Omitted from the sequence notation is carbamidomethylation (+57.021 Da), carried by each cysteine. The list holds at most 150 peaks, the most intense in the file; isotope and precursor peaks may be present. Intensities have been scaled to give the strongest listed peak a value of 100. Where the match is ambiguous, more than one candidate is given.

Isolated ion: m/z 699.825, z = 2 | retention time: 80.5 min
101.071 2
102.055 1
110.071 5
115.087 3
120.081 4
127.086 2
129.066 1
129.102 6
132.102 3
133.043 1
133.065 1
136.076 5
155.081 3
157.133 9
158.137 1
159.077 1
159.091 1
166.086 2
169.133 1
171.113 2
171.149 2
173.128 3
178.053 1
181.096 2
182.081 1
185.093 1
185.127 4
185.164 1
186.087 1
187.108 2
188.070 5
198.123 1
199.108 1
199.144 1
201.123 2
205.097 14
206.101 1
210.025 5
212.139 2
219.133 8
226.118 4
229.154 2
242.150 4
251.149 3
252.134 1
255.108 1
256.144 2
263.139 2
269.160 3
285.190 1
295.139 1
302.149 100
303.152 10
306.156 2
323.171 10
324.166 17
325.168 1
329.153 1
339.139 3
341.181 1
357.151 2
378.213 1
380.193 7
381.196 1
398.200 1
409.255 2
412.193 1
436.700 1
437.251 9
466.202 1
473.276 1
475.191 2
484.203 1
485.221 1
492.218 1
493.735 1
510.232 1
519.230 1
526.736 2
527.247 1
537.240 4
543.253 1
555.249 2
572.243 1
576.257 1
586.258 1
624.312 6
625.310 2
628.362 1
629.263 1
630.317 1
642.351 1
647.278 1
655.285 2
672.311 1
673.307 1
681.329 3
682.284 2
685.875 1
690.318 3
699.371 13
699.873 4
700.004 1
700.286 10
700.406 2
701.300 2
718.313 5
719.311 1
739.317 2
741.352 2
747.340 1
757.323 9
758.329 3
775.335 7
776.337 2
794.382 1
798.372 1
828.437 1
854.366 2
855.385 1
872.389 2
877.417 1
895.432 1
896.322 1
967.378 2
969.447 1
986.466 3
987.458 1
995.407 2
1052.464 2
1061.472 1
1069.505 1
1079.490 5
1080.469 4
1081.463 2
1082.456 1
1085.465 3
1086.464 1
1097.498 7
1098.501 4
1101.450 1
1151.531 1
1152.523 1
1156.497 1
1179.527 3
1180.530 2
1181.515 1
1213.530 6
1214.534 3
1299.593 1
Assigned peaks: 205.097: y_1 +W; 302.149: y_2 +P; 624.312: y_5 +PPQ; 681.329: y_6 +G; 129.066: b_2 +AG; 186.087: b_3 +G; 357.151: b_6 +GGG; 555.249: b_8 +PT; 718.313: b_9 +Y; 775.335: b_10 +G; 872.389: b_11 +P; 969.447: b_12 +P; 1097.498: b_13 +Q; 510.232: y_4-NH3; 339.139: b_6-H2O; 537.240: b_8-H2O; 757.323: b_10-H2O; 1079.490: b_13-H2O; 1080.469: b_13-NH3; 101.071: a_2; 690.318: a_9; 747.340: a_10; 1069.505: a_13; 127.086: internal GP-CO; 155.081: internal GP; 171.113: internal PT-CO; 181.096: internal PT-H2O; 198.123: internal PQ-CO; 199.108: internal PT; 226.118: internal PQ; 252.134: internal GPP; 323.171: internal PPQ; 380.193: internal GPPQ; 136.076: immonium Y; 159.091: immonium W; 206.101: y_1 iso1; 303.152: y_2 iso1; 381.196: internal GPPQ iso1; 625.310: y_5 iso1; 719.311: b_9 iso1; 758.329: b_10-H2O iso1; 776.337: b_10 iso1; 1098.501: b_13 iso1
Proposed sequence: AGGGGGPTYGPPQPW (very strong)
Share of listed intensity explained: 50%; Bonds covered: 10 of 14; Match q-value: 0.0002; Protein match: Serrate RNA effector molecule homolog (SRRT, Q9BXP5)

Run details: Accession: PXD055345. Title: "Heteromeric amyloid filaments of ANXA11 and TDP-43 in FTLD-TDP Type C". Organism: Homo sapiens. Sample details: material: prefrontal cortex, sarkosyl-insoluble filament extract; clinical group: FTLD-TDP type C; extract: sarkosyl-insoluble, chymotrypsin digest; fraction: 4. Digestion protease: chymotrypsin. The peptide ions were fragmented by HCD; the mass spectrometer was Q Exactive Plus.